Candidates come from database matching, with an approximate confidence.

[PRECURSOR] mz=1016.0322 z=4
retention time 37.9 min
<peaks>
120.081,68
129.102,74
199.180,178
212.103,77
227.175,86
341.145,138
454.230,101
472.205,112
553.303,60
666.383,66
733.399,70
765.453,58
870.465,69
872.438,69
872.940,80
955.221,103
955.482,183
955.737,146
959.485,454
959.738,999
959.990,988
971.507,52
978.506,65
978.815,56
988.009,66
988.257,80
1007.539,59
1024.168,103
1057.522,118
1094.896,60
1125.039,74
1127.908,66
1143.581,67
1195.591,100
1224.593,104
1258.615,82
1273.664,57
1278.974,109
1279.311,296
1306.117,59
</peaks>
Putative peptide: ILPNEIVLVHATQDKPNSWAYVTNVDTATHSINMLR
Assignment confidence: probable
Monoisotopic mass: 4060.0840 Da | Error: +3.9 ppm | Matched intensity: 65% | Bond coverage: 10 of 35 | From protein: Metallophosphoesterase (Amuc_1856, B2UN59) | Protein positions: 115-150
What each peak is: 199.180 is a2, 227.175 is b2, 733.399 is y6, 870.465 is y7, 959.485 is y34++++, 959.738 is y34++++ 13C, 959.990 is y34++++ 13C2, 971.507 is y8, 1024.168 is y27+++, 1094.896 is y29+++, 1127.908 is y30+++, 1143.581 is y10, 1195.591 is y21++, 1258.615 is y11, 1278.974 is y34+++, 1279.311 is y34+++ 13C

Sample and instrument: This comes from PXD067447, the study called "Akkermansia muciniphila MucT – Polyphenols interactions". Species of origin: Akkermansia muciniphila ATCC BAA-835. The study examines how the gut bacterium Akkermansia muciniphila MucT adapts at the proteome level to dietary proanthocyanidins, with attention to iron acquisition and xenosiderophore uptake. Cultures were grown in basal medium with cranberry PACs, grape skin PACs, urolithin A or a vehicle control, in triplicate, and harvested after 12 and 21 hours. Recorded for this sample: strain: MucT (ATCC BAA-835); material: cells; medium: basal medium; treatment: vehicle control; time: 21 h. The digesting enzyme was trypsin. Note that the data were acquired on Orbitrap Exploris 480 with HCD fragmentation.